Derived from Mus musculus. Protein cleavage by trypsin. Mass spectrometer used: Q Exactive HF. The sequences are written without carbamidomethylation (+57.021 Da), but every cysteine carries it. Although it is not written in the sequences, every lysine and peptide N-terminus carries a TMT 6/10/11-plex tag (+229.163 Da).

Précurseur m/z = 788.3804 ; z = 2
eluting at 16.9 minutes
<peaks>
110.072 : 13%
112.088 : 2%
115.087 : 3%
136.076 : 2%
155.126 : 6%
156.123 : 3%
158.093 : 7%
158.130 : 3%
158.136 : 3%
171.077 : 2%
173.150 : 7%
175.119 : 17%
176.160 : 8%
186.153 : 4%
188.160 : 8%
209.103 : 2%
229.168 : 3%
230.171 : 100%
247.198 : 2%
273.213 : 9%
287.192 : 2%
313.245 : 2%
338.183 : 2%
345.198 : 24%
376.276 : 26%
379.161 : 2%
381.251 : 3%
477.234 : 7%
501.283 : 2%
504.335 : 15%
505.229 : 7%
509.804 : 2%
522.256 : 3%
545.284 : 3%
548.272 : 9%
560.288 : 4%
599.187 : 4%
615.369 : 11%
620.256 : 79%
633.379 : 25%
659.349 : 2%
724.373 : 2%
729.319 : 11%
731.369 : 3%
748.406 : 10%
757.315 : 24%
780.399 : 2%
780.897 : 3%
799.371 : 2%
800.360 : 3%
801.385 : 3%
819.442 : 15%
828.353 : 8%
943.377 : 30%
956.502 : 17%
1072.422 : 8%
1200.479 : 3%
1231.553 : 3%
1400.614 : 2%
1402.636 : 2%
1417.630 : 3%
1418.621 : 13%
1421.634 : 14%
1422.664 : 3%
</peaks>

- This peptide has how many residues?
  Its length is 9 residues.

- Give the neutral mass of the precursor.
  1574.746 Da, which is the difference m/z − 1.00728 multiplied by 2.

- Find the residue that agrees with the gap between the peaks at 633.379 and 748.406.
  The residue matching the gap of 115.027 is aspartate (D), residue mass 115.027.

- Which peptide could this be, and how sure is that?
  DCDHADEQK (99%)

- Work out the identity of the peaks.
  {"tag ion": 230.171, "b3": 620.256, "b6": 943.377, "y1": 376.276, "y3": 633.379, "b1": 345.198, "b4": 757.315, "y6": 956.502, "y2": 504.335, "y5": 819.442, "imm. H": 110.072, "a4": 729.319, "y3-H2O": 615.369, "y4": 748.406, "b5": 828.353, "b7": 1072.422, "b2": 505.229, "a2": 477.234, "y8": 1231.553, "b8": 1200.479, "a5": 800.360, "b4^2": 379.161, "internal-HA": 209.103}

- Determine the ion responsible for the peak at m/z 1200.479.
  m/z 1200.479: b8, the first 8 residues (DCDHADEQ), charge 1+.

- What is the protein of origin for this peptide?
  CCHC-type zinc finger nucleic acid binding protein (Cnbp, P53996), residues 111 to 119.